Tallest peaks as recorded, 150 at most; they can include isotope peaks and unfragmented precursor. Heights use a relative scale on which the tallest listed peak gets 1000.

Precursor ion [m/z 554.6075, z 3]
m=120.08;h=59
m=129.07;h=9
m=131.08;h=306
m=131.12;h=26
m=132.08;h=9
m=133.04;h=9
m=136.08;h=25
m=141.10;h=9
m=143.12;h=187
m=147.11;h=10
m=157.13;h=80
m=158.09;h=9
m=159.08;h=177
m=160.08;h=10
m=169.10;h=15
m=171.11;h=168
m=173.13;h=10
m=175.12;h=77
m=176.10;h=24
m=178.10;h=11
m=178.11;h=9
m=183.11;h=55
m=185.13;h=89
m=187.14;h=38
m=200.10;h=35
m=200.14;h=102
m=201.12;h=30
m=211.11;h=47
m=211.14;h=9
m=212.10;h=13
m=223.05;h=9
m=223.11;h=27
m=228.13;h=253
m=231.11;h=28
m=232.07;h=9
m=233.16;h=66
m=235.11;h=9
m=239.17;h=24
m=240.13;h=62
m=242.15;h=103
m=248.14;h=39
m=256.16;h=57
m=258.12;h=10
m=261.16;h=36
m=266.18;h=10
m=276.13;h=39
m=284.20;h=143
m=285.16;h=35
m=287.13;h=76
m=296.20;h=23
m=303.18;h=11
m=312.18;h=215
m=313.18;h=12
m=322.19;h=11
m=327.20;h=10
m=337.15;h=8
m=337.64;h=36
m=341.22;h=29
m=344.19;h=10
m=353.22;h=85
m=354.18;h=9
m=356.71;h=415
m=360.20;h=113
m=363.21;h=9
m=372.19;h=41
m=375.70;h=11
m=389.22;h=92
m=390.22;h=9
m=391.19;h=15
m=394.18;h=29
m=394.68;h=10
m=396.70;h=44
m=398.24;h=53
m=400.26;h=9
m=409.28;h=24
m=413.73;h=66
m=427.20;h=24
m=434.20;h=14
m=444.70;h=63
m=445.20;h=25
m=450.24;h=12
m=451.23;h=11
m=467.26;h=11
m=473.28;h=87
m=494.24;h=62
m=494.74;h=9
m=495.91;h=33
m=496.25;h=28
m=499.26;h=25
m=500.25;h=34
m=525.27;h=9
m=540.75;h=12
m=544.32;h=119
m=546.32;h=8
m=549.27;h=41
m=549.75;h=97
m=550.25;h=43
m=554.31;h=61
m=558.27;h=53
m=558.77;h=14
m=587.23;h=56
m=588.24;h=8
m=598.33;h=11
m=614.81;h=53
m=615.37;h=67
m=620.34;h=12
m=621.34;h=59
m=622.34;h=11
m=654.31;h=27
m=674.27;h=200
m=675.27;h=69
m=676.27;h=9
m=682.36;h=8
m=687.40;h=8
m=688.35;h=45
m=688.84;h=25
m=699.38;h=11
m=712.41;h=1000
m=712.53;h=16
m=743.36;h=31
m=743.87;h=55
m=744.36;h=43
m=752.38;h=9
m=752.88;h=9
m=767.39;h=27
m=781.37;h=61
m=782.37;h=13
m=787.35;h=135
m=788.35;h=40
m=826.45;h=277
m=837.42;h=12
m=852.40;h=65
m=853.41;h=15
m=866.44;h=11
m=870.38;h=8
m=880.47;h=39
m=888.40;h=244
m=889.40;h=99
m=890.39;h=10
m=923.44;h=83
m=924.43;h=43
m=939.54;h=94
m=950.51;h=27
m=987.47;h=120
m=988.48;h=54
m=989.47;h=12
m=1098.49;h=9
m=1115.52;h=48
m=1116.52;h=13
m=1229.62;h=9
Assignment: SAQFLQVTLSC(cam)DHR (prob. 99%)
Modified residues: carbamidomethylation on C11
Precursor error: +0.9 ppm
Explained intensity: 35%
Backbone bonds with an ion: 12 of 13
Protein's organism: Psylliodes chrysocephalus
Neutral mass: 1660.801 Da
Identified fragments: 175.12 [y1], 312.18 [y2], 427.20 [y3], 587.23 [y4], 674.27 [y5], 337.64 [y5^2], 787.35 [y6], 394.18 [y6^2], 888.40 [y7], 444.70 [y7^2], 987.47 [y8], 494.24 [y8^2], 1115.52 [y9], 558.27 [y9^2], 614.81 [y10^2], 688.35 [y11^2], 159.08 [b2], 287.13 [b3], 434.20 [b4], 158.09 [y1-NH3], 870.38 [y7-H2O], 1098.49 [y9-NH3], 549.75 [y9-NH3^2], 743.36 [y12-H2O^2], 743.87 [y12-NH3^2], 131.08 [a2], 341.22 [int. LQV], 389.22 [int. QFL], 120.08 [F immonium], 133.04 [C(cam) immonium], 132.08 [a2+i], 160.08 [b2+i], 313.18 [y2+i], 390.22 [int. QFL+i], 394.68 [y6^2+i], 445.20 [y7^2+i], 550.25 [y9-NH3^2+i], 558.77 [y9^2+i], 588.24 [y4+i], 675.27 [y5+i], 676.27 [y5+2i], 744.36 [y12-NH3^2+i], 788.35 [y6+i], 889.40 [y7+i], 988.48 [y8+i], 1116.52 [y9+i]
Likely co-fragmented peptide: GILNPAAIGGAR (2+, m/z 555.33): 171.11 [b2], 284.20 [b3], 303.18 [y3], 360.20 [y4], 398.24 [b4], 473.28 [y5], 544.32 [y6], 712.41 [y8], 826.45 [y9], 939.54 [y10]

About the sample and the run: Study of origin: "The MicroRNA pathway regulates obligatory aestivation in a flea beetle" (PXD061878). Source species: Psylliodes chrysocephalus. Experimental condition: material: whole body, adult females (pool of 4). Cleaved with trypsin. Instrument: Q Exactive; fragmentation: HCD.